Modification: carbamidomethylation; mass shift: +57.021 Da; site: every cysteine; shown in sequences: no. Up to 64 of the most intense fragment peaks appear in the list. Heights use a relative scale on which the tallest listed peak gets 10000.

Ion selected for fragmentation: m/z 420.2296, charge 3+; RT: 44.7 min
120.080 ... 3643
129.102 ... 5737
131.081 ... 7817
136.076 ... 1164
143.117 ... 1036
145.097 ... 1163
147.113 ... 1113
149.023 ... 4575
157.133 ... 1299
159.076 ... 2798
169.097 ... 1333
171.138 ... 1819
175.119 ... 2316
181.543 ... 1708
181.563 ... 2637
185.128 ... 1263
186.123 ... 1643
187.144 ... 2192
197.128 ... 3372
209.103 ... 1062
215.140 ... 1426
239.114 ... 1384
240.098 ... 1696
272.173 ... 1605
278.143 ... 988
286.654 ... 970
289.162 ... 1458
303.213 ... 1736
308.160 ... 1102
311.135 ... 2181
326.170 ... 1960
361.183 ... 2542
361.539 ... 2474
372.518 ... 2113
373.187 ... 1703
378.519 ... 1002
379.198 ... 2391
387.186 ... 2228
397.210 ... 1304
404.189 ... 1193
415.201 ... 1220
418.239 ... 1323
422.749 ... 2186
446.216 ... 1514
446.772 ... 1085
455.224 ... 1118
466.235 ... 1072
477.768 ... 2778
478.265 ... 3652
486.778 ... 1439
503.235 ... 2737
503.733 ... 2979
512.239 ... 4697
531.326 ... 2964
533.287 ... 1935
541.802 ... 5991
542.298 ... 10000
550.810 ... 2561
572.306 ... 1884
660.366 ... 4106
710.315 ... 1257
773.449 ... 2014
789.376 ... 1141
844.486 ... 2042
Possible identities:
* SAQQALELDRK: 99%
Modified residues: none | Formula: C52H91N17O19 | Monoisotopic mass: 1257.6677 Da | Explained intensity: 42% | Taxon: Mus musculus
Explained peaks: 147.113 (y1); 303.213 (y2); 418.239 (y3); 531.326 (y4); 660.366 (y5); 773.449 (y6); 844.486 (y7); 422.749 (y7^2); 486.778 (y8^2); 550.810 (y9^2); 159.076 (b2); 415.201 (b4); 129.102 (y1-H2O); 477.768 (y8-H2O^2); 478.265 (y8-NH3^2); 541.802 (y9-H2O^2); 542.298 (y9-NH3^2); 131.081 (a2)

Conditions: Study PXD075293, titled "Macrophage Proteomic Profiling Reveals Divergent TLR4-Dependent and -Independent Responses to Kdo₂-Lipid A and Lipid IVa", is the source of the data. Species sampled: Mus musculus. Experimental condition: strain: immortalized bone-marrow-derived macrophages (iBMDM); material: cells; genotype: wild type; treatment: Pam3CSK4 priming then transfected Kdo2-lipid A (double stimulation); time: 6 h priming then 24 h transfection. Cleavage enzyme: trypsin. Acquired on LTQ Orbitrap Elite with HCD.